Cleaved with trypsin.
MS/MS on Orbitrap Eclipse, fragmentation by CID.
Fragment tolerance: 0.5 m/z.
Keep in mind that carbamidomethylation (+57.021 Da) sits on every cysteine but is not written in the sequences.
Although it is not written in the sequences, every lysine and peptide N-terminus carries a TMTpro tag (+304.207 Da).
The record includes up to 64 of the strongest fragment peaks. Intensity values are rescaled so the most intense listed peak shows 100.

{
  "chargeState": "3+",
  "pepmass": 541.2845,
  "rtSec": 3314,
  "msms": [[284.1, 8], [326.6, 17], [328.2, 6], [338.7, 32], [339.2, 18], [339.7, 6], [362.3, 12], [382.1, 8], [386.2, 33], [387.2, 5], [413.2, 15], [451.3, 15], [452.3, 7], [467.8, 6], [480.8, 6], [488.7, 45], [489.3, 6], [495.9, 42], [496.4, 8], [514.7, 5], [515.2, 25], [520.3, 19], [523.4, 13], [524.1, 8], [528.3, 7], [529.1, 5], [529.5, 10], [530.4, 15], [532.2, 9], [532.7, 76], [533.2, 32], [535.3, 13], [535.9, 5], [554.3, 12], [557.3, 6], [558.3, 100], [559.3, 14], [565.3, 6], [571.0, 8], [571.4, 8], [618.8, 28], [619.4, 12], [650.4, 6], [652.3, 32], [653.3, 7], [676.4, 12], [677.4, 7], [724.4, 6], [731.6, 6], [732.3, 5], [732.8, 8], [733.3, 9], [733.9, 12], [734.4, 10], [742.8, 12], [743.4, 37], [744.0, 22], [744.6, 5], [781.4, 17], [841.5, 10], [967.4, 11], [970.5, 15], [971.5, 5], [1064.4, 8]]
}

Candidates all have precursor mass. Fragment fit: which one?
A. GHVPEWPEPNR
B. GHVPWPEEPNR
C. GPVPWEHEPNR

C, which is GPVPWEHEPNR.

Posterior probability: 0.99
What each peak is: 386.2: y3, 515.2: y4, 652.3: y5, 326.6: y5^2, 781.4: y6, 967.4: y7, 1064.4: y8, 532.7: y8^2, 362.3: b1, 558.3: b3, 841.5: b5, 970.5: b6, 554.3: b7^2, 618.8: b8^2, 724.4: b10^2, 530.4: a3, 535.3: prec-H2O^3, 387.2: y3 iso1, 559.3: b3 iso1, 653.3: y5 iso1, 971.5: b6 iso1